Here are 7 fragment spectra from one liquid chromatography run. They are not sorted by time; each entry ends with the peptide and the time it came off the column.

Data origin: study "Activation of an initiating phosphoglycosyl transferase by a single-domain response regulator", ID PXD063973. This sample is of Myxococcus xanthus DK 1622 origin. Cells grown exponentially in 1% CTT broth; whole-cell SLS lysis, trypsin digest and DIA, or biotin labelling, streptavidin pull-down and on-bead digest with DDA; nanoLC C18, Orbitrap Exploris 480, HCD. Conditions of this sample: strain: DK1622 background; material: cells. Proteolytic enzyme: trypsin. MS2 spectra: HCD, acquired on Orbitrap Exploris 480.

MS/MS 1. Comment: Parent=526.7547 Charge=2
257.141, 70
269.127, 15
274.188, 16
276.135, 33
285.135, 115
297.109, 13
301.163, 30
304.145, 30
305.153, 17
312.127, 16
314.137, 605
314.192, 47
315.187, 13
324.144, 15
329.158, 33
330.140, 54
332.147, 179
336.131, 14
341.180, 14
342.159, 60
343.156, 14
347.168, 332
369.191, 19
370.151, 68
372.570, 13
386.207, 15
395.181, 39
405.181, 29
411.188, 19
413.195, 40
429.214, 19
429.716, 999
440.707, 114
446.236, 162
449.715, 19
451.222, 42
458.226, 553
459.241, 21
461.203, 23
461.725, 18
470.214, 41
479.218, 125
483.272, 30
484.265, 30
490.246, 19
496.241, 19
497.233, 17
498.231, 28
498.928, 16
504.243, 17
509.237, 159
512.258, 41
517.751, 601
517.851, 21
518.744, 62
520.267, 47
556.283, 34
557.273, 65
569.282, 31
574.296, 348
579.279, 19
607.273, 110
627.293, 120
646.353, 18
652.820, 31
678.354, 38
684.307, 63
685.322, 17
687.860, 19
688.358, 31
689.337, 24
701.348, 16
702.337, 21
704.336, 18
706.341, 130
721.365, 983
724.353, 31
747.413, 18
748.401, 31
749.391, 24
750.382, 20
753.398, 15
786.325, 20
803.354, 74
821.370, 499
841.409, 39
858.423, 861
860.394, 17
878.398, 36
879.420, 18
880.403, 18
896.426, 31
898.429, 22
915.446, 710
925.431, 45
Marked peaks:
mz,ion
347.168,y3
446.236,y4
574.296,y5
721.365,y6
858.423,y7
429.716,y7++
915.446,y8
458.226,y8++
332.147,b3
479.218,b4
607.273,b5
304.145,b5++
706.341,b6
821.370,b7
411.188,b7++
878.398,b8
329.158,y3-H2O
330.140,y3-NH3
429.214,y4-NH3
557.273,y5-NH3
704.336,y6-NH3
449.715,y8-NH3++
314.137,b3-H2O
461.203,b4-H2O
803.354,b7-H2O
451.222,a4
579.279,a5
517.751,parent-H2O++
257.141,HF-CO internal
276.135,FQ internal
285.135,HF internal
342.159,GHF internal
413.195,HFQ internal
470.214,GHFQ internal
What it could be: {"HGHFQVN(+0.98)GR": "99%"}
Retention time: 8.4 min

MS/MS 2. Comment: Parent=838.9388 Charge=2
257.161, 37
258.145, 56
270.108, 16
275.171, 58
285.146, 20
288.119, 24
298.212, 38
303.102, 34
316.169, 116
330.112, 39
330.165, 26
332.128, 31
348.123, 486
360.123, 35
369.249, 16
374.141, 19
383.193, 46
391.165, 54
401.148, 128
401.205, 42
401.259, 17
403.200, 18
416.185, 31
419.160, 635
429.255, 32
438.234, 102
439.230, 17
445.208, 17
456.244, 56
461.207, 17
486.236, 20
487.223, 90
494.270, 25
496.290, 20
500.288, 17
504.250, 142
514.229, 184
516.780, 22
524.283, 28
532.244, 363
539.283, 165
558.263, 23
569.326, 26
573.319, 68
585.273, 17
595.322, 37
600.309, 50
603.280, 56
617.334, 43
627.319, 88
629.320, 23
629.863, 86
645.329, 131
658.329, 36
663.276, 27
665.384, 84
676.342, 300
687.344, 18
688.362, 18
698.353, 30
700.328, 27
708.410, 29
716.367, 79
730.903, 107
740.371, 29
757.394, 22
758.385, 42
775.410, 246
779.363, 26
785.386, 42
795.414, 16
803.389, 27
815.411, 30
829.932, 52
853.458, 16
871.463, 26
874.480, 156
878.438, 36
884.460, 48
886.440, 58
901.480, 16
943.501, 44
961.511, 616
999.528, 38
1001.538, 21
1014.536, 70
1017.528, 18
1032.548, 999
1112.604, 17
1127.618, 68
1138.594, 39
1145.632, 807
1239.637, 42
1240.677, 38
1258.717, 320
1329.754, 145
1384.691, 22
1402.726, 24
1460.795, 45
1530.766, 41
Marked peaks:
mz,ion
275.171,y2
438.234,y3
539.283,y4
676.342,y5
775.410,y6
874.480,y7
961.511,y8
1032.548,y9
516.780,y9++
1145.632,y10
573.319,y10++
1258.717,y11
629.863,y11++
1329.754,y12
665.384,y12++
1460.795,y13
730.903,y13++
348.123,b3
419.160,b4
532.244,b5
645.329,b6
716.367,b7
1001.538,b10
1138.594,b11
1239.637,b12
1530.766,b14
257.161,y2-H2O
258.145,y2-NH3
658.329,y5-H2O
757.394,y6-H2O
758.385,y6-NH3
943.501,y8-H2O
1014.536,y9-H2O
1127.618,y10-H2O
330.112,b3-H2O
401.148,b4-H2O
514.229,b5-H2O
627.319,b6-H2O
698.353,b7-H2O
785.386,b8-H2O
884.460,b9-H2O
1384.691,b13-H2O
391.165,a4
504.250,a5
617.334,a6
829.932,parent-H2O++
298.212,ALL internal
316.169,MAL internal
332.128,EMA internal
369.249,ALLA internal
429.255,MALL internal
What it could be: {"SEMALLASVVHTYQK": "99%"}
Retention time: 34.5 min

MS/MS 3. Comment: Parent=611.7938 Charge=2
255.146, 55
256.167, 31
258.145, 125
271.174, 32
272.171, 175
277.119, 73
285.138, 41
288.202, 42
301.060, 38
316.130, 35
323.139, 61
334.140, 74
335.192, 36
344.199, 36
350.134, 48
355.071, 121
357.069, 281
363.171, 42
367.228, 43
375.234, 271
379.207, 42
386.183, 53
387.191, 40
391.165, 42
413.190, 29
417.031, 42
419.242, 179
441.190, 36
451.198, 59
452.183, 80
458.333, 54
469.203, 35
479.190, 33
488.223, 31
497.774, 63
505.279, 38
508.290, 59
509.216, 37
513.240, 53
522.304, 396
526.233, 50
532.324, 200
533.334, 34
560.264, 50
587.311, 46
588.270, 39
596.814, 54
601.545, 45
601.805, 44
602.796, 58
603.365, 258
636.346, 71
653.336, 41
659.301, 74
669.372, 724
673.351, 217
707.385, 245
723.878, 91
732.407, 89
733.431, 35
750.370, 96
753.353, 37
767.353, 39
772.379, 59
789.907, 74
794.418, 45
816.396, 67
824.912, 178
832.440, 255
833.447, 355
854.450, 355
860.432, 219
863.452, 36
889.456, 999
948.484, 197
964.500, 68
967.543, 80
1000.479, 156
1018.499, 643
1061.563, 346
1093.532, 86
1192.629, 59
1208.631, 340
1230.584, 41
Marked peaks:
mz,ion
288.202,y2
375.234,y3
522.304,y4
669.372,y5
335.192,y5++
832.440,y6
889.456,y7
1018.499,y8
334.140,b3
391.165,b4
271.174,y2-NH3
505.279,y4-NH3
1000.479,y8-H2O
316.130,b3-H2O
602.796,parent-H2O++
350.134,EGY internal
What it could be: {"GFEGYFFSIR": "90%"}
Retention time: 34.4 min

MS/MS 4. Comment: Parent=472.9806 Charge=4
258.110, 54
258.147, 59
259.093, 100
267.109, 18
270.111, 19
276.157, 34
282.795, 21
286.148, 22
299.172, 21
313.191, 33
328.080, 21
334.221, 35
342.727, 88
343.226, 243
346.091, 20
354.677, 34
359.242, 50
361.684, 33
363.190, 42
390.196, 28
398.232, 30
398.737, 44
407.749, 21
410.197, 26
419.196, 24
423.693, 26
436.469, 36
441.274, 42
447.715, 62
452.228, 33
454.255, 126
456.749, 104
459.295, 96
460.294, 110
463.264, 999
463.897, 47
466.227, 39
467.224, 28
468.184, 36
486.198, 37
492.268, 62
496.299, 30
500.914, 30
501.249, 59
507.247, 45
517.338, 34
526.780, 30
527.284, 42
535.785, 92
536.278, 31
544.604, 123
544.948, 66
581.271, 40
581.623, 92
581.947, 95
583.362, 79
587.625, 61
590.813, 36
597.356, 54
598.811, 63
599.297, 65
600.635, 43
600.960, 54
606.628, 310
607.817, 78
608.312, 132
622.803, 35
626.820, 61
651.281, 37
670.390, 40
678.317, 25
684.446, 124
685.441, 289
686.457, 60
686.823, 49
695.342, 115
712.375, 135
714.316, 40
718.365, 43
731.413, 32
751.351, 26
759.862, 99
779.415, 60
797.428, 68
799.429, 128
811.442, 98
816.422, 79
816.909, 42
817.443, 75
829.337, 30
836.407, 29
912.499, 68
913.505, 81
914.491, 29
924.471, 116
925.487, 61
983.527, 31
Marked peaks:
mz,ion
276.157,y2
517.338,y4
924.471,y7
626.820,y10++
695.342,y11++
463.897,y11+++
759.862,y12++
544.604,y13+++
587.625,y14+++
606.628,y15+++
258.110,b3
258.147,y2-H2O
686.823,y11-NH3++
751.351,y12-NH3++
What it could be: {"AGELEHGRN(+0.98)EYDKLEK": "95%"}
Retention time: 11.6 min

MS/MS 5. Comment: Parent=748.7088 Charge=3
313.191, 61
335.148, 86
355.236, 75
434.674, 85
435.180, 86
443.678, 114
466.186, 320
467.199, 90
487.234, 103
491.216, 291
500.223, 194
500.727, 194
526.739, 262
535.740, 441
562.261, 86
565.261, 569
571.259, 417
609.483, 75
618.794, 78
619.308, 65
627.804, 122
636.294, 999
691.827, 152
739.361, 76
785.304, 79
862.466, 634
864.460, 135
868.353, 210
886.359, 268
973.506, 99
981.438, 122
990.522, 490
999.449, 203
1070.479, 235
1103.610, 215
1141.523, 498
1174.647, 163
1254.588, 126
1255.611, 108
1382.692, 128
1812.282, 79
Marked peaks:
mz,ion
335.148,y2
466.186,y3
565.261,y4
636.294,y5
862.466,y7
990.522,y8
1103.610,y9
1174.647,y10
785.304,b8
886.359,b9
443.678,b9++
999.449,b10
500.223,b10++
1070.479,b11
535.740,b11++
1141.523,b12
571.259,b12++
1254.588,b13
627.804,b13++
691.827,b14++
973.506,y8-NH3
868.353,b9-H2O
434.674,b9-H2O++
981.438,b10-H2O
491.216,b10-H2O++
526.739,b11-H2O++
562.261,b12-H2O++
618.794,b13-H2O++
739.361,b15-H2O++
355.236,LQL internal
500.727,b10++ M+1
What it could be: {"DHTTTGDGTLAALQLLAVMC(+57.02)R": "99%"}
Retention time: 40.0 min

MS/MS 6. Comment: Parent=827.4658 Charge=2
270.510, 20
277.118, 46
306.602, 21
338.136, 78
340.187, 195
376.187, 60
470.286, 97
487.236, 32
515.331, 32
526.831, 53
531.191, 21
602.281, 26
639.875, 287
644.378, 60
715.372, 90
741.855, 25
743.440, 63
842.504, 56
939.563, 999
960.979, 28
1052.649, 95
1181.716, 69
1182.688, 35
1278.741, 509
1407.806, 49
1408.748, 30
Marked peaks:
mz,ion
515.331,y4
644.378,y5
743.440,y6
842.504,y7
939.563,y8
470.286,y8++
1052.649,y9
526.831,y9++
1278.741,y11
639.875,y11++
1407.806,y12
376.187,b3
602.281,b5
715.372,b6
277.118,FE internal
340.187,PEL internal
What it could be: {"VFEPELPVVENILR": "99%"}
Retention time: 39.9 min

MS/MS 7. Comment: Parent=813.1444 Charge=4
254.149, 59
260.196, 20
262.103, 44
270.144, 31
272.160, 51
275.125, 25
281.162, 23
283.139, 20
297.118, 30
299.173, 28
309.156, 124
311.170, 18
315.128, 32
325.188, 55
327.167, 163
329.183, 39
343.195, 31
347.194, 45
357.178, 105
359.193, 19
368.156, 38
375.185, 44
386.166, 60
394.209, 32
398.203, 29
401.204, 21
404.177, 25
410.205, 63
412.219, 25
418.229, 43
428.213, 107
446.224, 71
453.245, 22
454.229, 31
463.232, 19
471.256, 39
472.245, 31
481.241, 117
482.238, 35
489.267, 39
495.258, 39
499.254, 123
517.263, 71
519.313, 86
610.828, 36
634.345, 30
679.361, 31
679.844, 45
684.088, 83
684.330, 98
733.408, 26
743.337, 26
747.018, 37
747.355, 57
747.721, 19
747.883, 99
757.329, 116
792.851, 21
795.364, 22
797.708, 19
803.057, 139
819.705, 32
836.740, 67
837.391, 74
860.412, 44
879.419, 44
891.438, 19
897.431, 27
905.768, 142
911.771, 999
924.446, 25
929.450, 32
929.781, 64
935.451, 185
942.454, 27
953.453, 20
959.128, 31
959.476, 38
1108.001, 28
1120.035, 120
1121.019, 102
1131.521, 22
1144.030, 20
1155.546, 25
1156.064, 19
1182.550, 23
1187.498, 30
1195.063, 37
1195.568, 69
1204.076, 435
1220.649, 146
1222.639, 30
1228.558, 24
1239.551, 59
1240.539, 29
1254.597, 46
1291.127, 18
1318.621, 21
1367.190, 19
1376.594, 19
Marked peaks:
mz,ion
260.196,y2
519.313,y5
634.345,y6
733.408,y7
1220.649,y11
610.828,y11++
679.361,y12++
453.245,y12+++
747.883,y13++
942.454,y16++
1120.035,y19++
747.018,y19+++
1155.546,y20++
1204.076,y21++
803.057,y21+++
1254.597,y22++
836.740,y22+++
860.412,y23+++
1318.621,y24++
879.419,y24+++
911.771,y25+++
935.451,y26+++
959.128,y27+++
262.103,b3
375.185,b4
446.224,b5
517.263,b6
1121.019,b22++
309.156,y6-NH3++
1195.063,y21-H2O++
1195.568,y21-NH3++
357.178,b4-H2O
428.213,b5-H2O
499.254,b6-H2O
347.194,a4
418.229,a5
489.267,a6
254.149,SIA-H2O internal
270.144,ATP internal
272.160,SIA internal
275.125,HH internal
327.167,PGAT internal
343.195,SIAA internal
359.193,SSIA internal
495.258,PGATPA internal
747.355,y19+++ M+1
What it could be: {"SSSIAAPGATPAPEEHHDHHPNYLVDGTTIK": "99%"}
Retention time: 18.1 min